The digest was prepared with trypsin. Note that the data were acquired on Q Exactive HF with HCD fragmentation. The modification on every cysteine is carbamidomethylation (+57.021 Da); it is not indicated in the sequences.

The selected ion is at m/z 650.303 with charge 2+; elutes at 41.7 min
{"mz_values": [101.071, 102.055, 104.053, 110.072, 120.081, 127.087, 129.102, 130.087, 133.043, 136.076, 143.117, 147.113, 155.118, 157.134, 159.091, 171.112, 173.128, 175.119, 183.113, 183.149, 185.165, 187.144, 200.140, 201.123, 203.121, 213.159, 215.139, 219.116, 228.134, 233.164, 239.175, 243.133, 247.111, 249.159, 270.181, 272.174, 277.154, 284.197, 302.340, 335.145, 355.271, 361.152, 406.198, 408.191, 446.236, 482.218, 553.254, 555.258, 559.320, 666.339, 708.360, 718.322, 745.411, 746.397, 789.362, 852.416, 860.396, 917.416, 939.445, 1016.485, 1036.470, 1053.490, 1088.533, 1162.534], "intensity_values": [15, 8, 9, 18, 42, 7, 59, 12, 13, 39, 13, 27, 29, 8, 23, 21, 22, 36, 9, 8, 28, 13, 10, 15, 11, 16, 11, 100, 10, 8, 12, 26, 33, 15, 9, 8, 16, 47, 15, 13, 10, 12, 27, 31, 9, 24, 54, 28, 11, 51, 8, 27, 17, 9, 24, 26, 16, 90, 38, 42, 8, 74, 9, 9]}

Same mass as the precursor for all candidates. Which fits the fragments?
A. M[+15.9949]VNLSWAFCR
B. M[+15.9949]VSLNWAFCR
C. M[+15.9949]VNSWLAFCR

Option C, M[+15.9949]VNSWLAFCR. b and y ions matched: 8 for A, 6 for B and 10 for C.

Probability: 99%
Peak labels: 104.05 is imm M | 120.08 is imm F | 133.04 is imm C(cam) | 159.09 is imm W | 175.12 is y_1 | 183.11 is b_2-CH4SO | 219.12 is a_2 | 247.11 is b_2 | 335.15 is y_2 | 361.15 is b_3 | 482.22 is y_3 | 553.25 is y_4 | 666.34 is y_5 | 852.42 is y_6 | 939.45 is y_7 | 1036.47 is y_8-NH3 | 1053.49 is y_8
Further peaks fit a co-eluting peptide: LGIVGAAYFCTK, 2+, precursor 650.34. Ions: 147.11 is y_1 | 171.11 is b_2 | 284.20 is b_3 | 408.19 is y_3 | 555.26 is y_4 | 718.32 is y_5 | 789.36 is y_6 | 860.40 is y_7 | 917.42 is y_8 | 1016.49 is y_9